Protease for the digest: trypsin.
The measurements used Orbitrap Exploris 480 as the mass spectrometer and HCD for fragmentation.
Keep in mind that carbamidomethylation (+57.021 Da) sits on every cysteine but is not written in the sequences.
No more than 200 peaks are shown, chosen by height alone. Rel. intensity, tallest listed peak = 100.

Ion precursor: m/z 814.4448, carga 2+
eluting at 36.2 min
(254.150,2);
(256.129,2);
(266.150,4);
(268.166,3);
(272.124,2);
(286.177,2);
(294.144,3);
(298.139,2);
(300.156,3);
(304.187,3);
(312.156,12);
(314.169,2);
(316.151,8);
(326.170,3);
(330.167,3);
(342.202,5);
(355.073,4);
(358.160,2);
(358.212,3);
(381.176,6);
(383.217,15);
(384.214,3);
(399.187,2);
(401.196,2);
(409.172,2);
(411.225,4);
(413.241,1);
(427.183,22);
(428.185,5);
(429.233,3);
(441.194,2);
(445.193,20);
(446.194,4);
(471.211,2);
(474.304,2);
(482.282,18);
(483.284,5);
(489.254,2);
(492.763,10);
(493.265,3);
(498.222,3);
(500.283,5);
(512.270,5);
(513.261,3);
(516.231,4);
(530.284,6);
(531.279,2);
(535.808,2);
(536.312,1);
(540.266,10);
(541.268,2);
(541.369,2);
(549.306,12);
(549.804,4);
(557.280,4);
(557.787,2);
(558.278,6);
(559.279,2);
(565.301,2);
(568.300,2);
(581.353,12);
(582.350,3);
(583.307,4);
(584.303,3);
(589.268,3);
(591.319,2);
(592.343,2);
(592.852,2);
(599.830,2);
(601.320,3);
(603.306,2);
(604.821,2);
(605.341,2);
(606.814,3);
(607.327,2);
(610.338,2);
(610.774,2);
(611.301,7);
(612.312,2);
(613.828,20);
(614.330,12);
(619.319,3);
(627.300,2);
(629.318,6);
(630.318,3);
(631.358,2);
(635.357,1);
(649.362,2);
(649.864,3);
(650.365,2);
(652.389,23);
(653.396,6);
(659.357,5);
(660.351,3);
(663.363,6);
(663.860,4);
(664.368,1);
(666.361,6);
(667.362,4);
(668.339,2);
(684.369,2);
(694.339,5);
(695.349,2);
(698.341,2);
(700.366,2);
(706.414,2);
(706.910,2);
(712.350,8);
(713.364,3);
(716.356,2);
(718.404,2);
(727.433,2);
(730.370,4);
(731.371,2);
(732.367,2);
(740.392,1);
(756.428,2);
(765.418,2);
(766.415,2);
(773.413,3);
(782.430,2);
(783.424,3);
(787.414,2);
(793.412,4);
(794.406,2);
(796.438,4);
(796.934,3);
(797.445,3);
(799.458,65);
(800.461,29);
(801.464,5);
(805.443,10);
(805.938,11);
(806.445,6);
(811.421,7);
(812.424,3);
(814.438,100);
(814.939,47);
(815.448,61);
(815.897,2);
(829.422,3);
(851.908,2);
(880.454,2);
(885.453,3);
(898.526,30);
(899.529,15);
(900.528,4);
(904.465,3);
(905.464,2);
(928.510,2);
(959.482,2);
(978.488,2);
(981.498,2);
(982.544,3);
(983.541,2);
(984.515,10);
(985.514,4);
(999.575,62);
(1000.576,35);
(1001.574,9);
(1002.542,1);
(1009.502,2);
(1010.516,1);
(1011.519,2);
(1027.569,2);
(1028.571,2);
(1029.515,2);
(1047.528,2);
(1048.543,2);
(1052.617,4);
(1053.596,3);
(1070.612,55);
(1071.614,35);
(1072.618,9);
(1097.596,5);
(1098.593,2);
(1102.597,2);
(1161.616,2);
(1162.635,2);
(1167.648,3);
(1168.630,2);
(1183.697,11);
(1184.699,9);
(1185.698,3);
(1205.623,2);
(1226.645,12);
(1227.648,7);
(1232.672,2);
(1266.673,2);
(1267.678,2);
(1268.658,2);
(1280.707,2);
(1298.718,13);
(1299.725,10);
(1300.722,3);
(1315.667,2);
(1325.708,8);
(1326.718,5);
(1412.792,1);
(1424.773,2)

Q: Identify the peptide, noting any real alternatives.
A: ESLDLATVFAVVHAR
Chance of being right: 99%
Lower-ranked matches: none in contention

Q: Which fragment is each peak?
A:
383.217	y3
482.282	y4
581.353	y5
652.389	y6
799.458	y7
898.526	y8
999.575	y9
1070.612	y10
535.808	y10++
1183.697	y11
1298.718	y12
649.864	y12++
330.167	b3
445.193	b4
558.278	b5
629.318	b6
1047.528	b10
635.357	y6-NH3
782.430	y7-NH3
982.544	y9-NH3
1280.707	y12-H2O
312.156	b3-H2O
427.183	b4-H2O
540.266	b5-H2O
611.301	b6-H2O
712.350	b7-H2O
811.421	b8-H2O
530.284	a5
601.320	a6
805.443	precursor-H2O++
805.938	precursor-NH3++
268.166	internal LAT-H2O
286.177	internal LAT
298.139	internal SLD-H2O
300.156	internal DLA
316.151	internal SLD
342.202	internal LDL
413.241	internal LDLA
429.233	internal SLDL
428.185	b4-H2O isotope
446.194	b4 isotope
483.284	y4 isotope
536.312	y10++ isotope
541.268	b5-H2O isotope
559.279	b5 isotope
630.318	b6 isotope
650.365	y12++ isotope
653.396	y6 isotope
800.461	y7 isotope
801.464	y7 2nd isotope
806.445	precursor-NH3++ isotope
812.424	b8-H2O isotope
899.529	y8 isotope
900.528	y8 2nd isotope
983.541	y9-NH3 isotope
1000.576	y9 isotope
1001.574	y9 2nd isotope
1071.614	y10 isotope
1072.618	y10 2nd isotope
1184.699	y11 isotope
1185.698	y11 2nd isotope
1299.725	y12 isotope
1300.722	y12 2nd isotope
Probably co-isolated: LREM[Oxidation]IPEVLEVVSV, charge 2, m/z 814.95; its peaks: y3 304.187, b5 659.357, b7 885.453, b8 984.515, b9 1097.596, b10 1226.645, b11 1325.708